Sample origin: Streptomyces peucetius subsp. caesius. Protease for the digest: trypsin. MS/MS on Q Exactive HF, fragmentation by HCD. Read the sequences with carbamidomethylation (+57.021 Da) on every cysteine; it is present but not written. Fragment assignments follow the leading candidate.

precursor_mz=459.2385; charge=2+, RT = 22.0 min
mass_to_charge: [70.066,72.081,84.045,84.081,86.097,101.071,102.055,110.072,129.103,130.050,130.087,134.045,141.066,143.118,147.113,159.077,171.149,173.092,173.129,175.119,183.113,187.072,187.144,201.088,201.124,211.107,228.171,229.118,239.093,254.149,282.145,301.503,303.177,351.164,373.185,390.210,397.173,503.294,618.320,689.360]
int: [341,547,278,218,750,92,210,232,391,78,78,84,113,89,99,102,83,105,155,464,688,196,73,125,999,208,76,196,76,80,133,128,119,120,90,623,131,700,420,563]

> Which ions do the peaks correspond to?
y1: 175.119
y2: 303.177
y3: 390.210
y4: 503.294
y5: 618.320
y6: 689.360
b2: 229.118
y3-NH3: 373.185
b2-H2O: 211.107
b3-H2O: 282.145
b4-H2O: 397.173
a1: 102.055
a2: 201.124
AD-CO internal: 159.077
AD internal: 187.072
Imm-V: 72.081
Imm-E-H2O: 84.045
Imm-L/I: 86.097
Imm-Q: 101.071

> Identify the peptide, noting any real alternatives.
1) EVADLSQR, probability 99%

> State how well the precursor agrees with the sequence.
The m/z calculates to 459.2380, so the error is +1.1 ppm.

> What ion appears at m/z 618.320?
The ion at m/z 618.320 is y5, corresponding to the last 5 residues (DLSQR), charge 1+.

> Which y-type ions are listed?
y1, y2, y3, y4, y5 and y6.